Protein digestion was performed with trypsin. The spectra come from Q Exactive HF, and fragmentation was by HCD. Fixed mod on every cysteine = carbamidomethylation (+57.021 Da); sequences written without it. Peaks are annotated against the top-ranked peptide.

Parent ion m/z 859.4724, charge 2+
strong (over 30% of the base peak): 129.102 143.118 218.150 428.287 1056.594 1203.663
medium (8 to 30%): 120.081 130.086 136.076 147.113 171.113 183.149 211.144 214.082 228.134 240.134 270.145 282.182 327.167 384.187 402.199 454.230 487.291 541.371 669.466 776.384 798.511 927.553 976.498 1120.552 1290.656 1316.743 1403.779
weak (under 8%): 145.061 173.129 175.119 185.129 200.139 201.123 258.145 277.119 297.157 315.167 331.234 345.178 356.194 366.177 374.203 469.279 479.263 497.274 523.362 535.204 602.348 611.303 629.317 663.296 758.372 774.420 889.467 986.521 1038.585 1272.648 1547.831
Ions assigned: y4 (428.287), a2 (143.118), y10 (1203.663), y2 (218.150), y1-H2O (129.102), y9 (1056.594), y1 (147.113), b2 (171.113), y5 (541.371), y8 (927.553), b3 (228.134), b12 (1290.656), imm F (120.081), y1-NH3 (130.086), y7 (798.511), y6 (669.466), internal PLA (282.182), y11 (1316.743), b5-H2O (384.187), internal LP (211.144), internal LP-CO (183.149), y12 (1403.779), b5 (402.199), internal EK-H2O (240.134), y3 (331.234), a3 (200.139), y14 (1547.831), y2-NH3 (201.123), internal GS (145.061), b6-H2O (497.274), b4 (315.167), b12-H2O (1272.648), internal EK (258.145), internal FEEE (535.204), internal FE (277.119), internal LA (185.129), y9-H2O (1038.585), a5 (374.203), y14 2+ (774.420), internal IGSS (345.178), b4-H2O (297.157)
Proposed sequence: GIGSSLFEEEKLPLAK
Reliability: 0.99
Molecular formula: C78H128N18O25